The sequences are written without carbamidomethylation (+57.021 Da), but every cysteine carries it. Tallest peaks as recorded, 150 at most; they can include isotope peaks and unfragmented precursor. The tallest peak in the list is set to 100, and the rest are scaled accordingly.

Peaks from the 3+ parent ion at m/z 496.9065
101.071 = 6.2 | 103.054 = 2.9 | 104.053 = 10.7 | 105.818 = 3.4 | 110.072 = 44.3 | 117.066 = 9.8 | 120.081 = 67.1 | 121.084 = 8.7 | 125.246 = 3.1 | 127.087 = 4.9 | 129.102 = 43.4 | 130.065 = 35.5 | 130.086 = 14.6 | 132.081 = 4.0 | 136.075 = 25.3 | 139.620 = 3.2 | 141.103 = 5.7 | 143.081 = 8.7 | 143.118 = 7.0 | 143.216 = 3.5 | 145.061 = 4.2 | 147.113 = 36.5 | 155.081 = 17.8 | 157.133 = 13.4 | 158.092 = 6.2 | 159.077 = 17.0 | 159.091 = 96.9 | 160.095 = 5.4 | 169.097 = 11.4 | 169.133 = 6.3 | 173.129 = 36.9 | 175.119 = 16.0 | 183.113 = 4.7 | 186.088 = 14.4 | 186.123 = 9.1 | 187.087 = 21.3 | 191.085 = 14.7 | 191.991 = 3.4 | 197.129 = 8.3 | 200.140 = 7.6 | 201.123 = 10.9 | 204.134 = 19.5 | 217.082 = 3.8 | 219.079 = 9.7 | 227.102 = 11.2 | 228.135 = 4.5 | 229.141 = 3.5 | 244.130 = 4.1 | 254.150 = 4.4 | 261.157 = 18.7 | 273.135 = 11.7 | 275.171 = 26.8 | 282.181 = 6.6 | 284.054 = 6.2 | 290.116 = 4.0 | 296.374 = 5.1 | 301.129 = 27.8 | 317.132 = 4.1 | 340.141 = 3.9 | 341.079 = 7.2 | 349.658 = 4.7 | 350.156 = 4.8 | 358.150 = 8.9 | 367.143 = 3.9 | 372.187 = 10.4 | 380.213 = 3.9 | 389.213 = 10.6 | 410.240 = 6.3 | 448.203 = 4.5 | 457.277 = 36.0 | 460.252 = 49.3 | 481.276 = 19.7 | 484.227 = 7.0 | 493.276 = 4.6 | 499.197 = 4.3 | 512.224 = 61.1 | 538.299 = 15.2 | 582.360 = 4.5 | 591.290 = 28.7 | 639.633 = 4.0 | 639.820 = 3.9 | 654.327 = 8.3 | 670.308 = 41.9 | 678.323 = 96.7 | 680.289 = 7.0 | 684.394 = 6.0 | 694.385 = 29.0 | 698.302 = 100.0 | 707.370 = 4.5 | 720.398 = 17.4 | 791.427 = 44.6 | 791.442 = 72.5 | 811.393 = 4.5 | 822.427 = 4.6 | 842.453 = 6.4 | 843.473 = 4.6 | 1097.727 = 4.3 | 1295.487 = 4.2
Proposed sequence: HYGPGWLSMANAGK
Confidence in the match: 99%
Competing matches: -
Mods: none
Molecular formula: C67H97N19O18S
Calculated mass: 1487.6980 Da
Error: -0.2 ppm
Explained intensity: 58%
Backbone bonds with an ion: 11 of 13
Fragment annotation:
mz,ion
104.053,immonium M
110.072,immonium H
127.087,int GP-28
129.102,y1-18
130.086,y1-17
136.075,immonium Y
147.113,y1
155.081,int GP
158.092,int AN-28
159.091,immonium W
160.095,immonium W isotope
173.129,int LS-28
183.113,int LS-18
186.088,int AN
186.123,y2-18
191.085,int SM-28
201.123,int LS
204.134,y2
219.079,int SM
273.135,a2
275.171,y3
290.116,int SMA
301.129,b2
340.141,b3-18
349.658,b6^2+
358.150,b3
372.187,y4-17
389.213,y4
460.252,y5
484.227,a5
512.224,b5
591.290,y6
670.308,a6
678.323,y7
680.289,b6-18
698.302,b6
811.393,b7

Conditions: The biological material was derived from Danio rerio. Experimental condition: material: larval heads. Protein cleavage by trypsin. Note that the instrument was Q Exactive. Fragments with a clear isotope pattern were recalculated as singly charged ions.